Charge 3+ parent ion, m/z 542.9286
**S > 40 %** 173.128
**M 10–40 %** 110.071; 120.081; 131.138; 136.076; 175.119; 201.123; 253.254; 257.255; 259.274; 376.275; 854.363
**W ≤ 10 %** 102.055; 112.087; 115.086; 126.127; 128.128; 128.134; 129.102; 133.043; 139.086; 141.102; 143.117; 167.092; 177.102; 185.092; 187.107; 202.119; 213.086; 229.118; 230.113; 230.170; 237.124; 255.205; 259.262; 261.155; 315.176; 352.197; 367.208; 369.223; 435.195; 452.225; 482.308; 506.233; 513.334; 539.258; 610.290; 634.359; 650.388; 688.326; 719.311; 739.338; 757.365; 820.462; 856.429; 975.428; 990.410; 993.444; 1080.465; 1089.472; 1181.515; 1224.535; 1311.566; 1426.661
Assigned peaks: 175.119 = y1, 452.225 = y3, 539.258 = y4, 610.290 = y5, 739.338 = y6, 854.363 = y7, 1426.661 = y12, 201.123 = b2, 435.195 = y3-NH3, 993.444 = y8-NH3, 1080.465 = y9-NH3, 1181.515 = y10-NH3, 173.128 = a2, 229.118 = internal VE, 102.055 = immonium E, 112.087 = immonium R-NH3, 136.076 = immonium Y
Top hit: SIVETSRDEASNYR, confident, 99%
Modifications: none
Mass error: -0.3 ppm
Backbone bonds with an ion: 7 of 13
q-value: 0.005
Species: Mytilus galloprovincialis
Observed mass: 1625.764 Da
Stretches of unproven order: S1-I2, V3-R7, N12-Y13

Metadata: Origin (species): Mytilus galloprovincialis. Experimental condition: run type: fraction series; material: hemocytes; tmt mix: 5 control and 5 Vibrio splendidus infected pools; fraction: high pH fraction 1. Protein digestion was performed with trypsin. Spectra were acquired on LTQ Orbitrap Elite.